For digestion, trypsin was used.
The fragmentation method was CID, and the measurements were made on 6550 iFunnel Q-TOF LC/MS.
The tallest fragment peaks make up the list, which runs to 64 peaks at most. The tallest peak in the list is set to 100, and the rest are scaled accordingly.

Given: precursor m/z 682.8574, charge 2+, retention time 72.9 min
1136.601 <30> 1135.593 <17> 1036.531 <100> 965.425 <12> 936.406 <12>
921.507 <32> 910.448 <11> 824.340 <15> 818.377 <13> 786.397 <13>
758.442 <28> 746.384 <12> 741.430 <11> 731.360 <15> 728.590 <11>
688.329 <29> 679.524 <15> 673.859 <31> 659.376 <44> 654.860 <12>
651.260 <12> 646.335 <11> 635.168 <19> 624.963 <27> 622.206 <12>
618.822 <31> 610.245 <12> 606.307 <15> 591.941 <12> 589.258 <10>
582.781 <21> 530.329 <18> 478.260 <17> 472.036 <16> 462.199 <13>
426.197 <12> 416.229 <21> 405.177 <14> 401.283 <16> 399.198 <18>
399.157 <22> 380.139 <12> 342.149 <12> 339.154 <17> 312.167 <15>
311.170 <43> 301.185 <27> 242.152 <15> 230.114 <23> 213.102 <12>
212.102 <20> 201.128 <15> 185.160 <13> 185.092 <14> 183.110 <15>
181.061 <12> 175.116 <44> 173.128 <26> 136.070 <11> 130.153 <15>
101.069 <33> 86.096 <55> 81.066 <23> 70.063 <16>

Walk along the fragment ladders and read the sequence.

Charge 2+ and m/z 682.8574 put the neutral mass of the precursor at 1363.700 Da.

Start at 19.018 (water plus a proton) and follow the y series from the C-terminus:
y1 175.116: +156.098 = R
y3 401.283: +226.167 = a gap consistent with L/I + L/I
y4 530.329: +129.046 = E
y5 659.376: +129.047 = E
y6 758.442: +99.066 = V
y7 921.507: +163.065 = Y
y8 1036.531: +115.024 = D
y9 1135.593: +99.062 = V
Last y -> MH+ (whole peptide): 229.11 = a gap, perhaps Q + T

Putting the steps together: <gap 229.11>VDYVEE<gap 226.167>R. This is not a full sequence.

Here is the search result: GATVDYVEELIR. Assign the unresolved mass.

The gap of 229.11 is GAT, calculated 229.106.
The gap of 226.167 is LI, calculated 226.168.
Whole peptide: calculated 1363.698 Da, measured 1363.700.

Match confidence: confident
Interpreted peaks: 86.096 is L/I immonium, 175.116 is y1, 212.102 is b3-18, 230.114 is b3, 311.170 is b4-18, 401.283 is y3, 426.197 is b5-18, 530.329 is y4, 589.258 is b6-18, 618.822 is y10^2, 659.376 is y5, 673.859 is precursor-18^2, 688.329 is b7-18, 758.442 is y6, 921.507 is y7, 1036.531 is y8, 1135.593 is y9